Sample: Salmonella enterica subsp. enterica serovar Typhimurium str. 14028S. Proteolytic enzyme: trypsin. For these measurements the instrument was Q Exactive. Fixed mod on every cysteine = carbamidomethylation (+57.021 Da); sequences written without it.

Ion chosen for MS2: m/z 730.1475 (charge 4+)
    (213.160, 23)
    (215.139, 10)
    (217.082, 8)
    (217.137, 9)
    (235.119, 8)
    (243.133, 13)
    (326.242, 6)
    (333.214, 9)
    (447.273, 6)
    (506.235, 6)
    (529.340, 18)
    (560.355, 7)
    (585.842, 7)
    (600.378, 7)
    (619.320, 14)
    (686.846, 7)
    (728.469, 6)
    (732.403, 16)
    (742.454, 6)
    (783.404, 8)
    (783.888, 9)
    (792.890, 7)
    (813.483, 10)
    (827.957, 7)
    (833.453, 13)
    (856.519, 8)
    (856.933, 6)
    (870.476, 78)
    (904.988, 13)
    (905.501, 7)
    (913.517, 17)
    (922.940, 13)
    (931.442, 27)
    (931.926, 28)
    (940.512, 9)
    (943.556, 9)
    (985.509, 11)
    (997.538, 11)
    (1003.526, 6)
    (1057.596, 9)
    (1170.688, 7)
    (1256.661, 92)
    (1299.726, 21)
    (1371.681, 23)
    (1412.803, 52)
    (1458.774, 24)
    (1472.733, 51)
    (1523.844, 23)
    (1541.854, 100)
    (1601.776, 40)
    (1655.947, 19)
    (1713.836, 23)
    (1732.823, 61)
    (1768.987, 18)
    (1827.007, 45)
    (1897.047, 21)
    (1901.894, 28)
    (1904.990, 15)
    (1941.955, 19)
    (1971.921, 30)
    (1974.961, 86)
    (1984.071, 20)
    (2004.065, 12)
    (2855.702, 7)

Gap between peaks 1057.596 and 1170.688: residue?
Between the peaks lies a gap of 113.092, matching leucine or isoleucine (L/I), for which the residue mass is 113.084.

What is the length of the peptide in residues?
28 residues in total.

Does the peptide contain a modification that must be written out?
No, none to report.

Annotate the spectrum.
326.242,int(VLL)
333.214,y3+
447.273,int(PHVL)
506.235,b5+
529.340,y5+
560.355,int(PHVLL)
585.842,y11++
600.378,y6+
619.320,b6+
728.469,y7+
732.403,b7+
827.957,y15++
833.453,b8+
856.519,y8+
904.988,y17-NH3++
913.517,y17++
940.512,y18-NH3++
943.556,y9+
1003.526,b10-H2O+
1057.596,y10+
1170.688,y11+
1299.726,y12+
1412.803,y13+
1523.844,y14-H2O+
1541.854,y14+
1768.987,y16+
1897.047,y18+
1984.071,y19+

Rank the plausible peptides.
1. GDPHVLLTTSAGNIELELNSQKAPVSVK	confident, 99%

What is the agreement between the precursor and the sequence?
+1.8 ppm, based on a calculated m/z of 730.1462.

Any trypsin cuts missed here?
Yes; the enzyme missed 1, after K22.